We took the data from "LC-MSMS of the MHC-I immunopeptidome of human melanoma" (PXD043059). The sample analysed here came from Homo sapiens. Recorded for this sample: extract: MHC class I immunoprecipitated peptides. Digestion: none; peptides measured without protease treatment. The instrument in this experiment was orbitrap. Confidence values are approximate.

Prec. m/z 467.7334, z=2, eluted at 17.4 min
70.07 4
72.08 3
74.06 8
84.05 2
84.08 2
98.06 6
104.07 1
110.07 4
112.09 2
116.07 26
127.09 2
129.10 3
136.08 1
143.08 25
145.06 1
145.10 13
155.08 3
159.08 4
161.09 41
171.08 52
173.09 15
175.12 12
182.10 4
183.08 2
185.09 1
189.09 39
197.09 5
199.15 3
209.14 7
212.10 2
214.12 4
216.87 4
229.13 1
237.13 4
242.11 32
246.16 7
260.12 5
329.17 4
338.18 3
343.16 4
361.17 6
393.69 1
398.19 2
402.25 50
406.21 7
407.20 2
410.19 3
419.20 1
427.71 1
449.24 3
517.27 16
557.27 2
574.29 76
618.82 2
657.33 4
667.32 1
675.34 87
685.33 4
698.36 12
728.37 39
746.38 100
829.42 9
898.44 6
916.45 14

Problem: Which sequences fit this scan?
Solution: STATGDGVAR, probability 0.99

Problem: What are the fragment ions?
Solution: 746.38 y(8); 675.34 y(7); 574.29 y(6); 171.08 b(2)-H2O; 402.25 y(4); 161.09 a(2); 189.09 b(2); 728.37 y(8)-H2O; 242.11 b(3)-H2O; 517.27 y(5); 173.09 internal TA; 145.10 internal TA-CO; 175.12 y(1); 829.42 y(9)-H2O; 74.06 Imm-T; 246.16 y(2); 361.17 b(4); 260.12 b(3); 657.33 y(7)-H2O; 343.16 b(4)-H2O; 159.08 internal TG; 329.17 y(7)-H2O++; 155.08 internal TA-H2O; 338.18 y(7)++; 72.08 Imm-V; 112.09 Imm-R-NH3; 557.27 y(6)-NH3; 229.13 y(2)-NH3

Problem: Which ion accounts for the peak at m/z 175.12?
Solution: At m/z 175.12: y(1), corresponding to the last residue (R), charge 1+.